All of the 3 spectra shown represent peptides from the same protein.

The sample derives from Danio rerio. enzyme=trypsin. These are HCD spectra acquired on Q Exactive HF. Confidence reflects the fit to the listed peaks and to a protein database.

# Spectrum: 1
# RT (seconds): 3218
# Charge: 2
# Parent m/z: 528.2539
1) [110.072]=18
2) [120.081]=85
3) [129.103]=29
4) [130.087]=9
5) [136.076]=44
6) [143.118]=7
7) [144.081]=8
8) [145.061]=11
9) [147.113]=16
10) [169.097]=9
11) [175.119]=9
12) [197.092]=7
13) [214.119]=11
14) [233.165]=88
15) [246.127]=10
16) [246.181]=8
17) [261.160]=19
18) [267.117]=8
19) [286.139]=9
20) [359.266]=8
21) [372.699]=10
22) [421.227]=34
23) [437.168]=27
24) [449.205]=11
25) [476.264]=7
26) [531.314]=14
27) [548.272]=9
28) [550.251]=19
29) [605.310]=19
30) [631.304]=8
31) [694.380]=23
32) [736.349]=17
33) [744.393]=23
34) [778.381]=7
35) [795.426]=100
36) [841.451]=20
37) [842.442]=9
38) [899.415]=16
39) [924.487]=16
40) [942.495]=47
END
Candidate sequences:
1. GVYMEMLGR 99%
Marked peaks: y1 (175.12) | y4 (476.26) | y5 (605.31) | y6 (736.35) | y7 (899.42) | a2 (129.10) | immonium Y (136.08)

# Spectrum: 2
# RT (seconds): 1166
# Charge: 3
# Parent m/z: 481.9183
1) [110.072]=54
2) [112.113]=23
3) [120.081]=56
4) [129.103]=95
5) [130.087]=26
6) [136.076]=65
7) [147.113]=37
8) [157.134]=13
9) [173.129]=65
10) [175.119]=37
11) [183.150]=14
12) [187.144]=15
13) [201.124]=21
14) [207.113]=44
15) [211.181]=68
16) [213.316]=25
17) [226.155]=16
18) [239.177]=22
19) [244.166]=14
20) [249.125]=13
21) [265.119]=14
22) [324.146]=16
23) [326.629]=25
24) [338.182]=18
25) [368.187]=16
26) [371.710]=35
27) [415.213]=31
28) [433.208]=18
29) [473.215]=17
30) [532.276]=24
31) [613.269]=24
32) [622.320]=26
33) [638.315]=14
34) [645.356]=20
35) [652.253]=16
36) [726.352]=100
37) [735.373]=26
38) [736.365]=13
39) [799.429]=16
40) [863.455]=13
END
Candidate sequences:
1. TVHWGKPTDFQK 99%
Marked peaks: y1 (147.11) | y5 (638.32) | y6 (735.37) | y6 2+ (368.19) | y7 (863.46) | y10 2+ (622.32) | y10 3+ (415.21) | b2 (201.12) | b3 (338.18) | y1-H2O (129.10) | y1-NH3 (130.09) | a2 (173.13) | immonium H (110.07) | immonium F (120.08)

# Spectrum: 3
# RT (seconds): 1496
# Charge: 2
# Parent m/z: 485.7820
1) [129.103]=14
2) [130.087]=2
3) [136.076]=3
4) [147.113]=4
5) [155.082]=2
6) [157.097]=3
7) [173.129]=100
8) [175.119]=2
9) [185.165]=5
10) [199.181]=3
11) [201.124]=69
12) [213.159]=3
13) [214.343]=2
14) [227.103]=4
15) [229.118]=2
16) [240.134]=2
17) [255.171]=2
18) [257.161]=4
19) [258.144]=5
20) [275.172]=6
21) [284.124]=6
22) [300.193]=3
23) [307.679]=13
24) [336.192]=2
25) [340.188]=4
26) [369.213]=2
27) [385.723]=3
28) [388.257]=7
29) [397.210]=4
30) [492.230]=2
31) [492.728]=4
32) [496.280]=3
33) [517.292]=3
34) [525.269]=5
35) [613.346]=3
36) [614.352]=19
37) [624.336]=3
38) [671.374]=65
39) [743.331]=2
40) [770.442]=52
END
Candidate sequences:
1. SLVGPELQK 99%
Marked peaks: y1 (147.11) | y2 (275.17) | y3 (388.26) | y5 (614.35) | y5 2+ (307.68) | y6 (671.37) | y6 2+ (336.19) | y7 (770.44) | y7 2+ (385.72) | b2 (201.12) | b3 (300.19) | y1-H2O (129.10) | y1-NH3 (130.09) | y2-H2O (257.16) | y2-NH3 (258.14) | a2 (173.13) | int(GP) (155.08) | int(VG) (157.10) | int(LV-CO) (185.17) | int(LV) (213.16) | int(PE) (227.10) | int(GPE) (284.12) | int(PEL) (340.19) | int(GPEL) (397.21)

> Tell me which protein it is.
X-prolyl aminopeptidase (aminopeptidase P) 2, membrane-bound (xpnpep2, Q6ZM25).

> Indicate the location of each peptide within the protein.
TVHWGKPTDFQK (492-503), GVYMEMLGR (527-535), SLVGPELQK (650-658).

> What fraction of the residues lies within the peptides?
Residues covered: 30; residues in the protein: 703; coverage: 4%.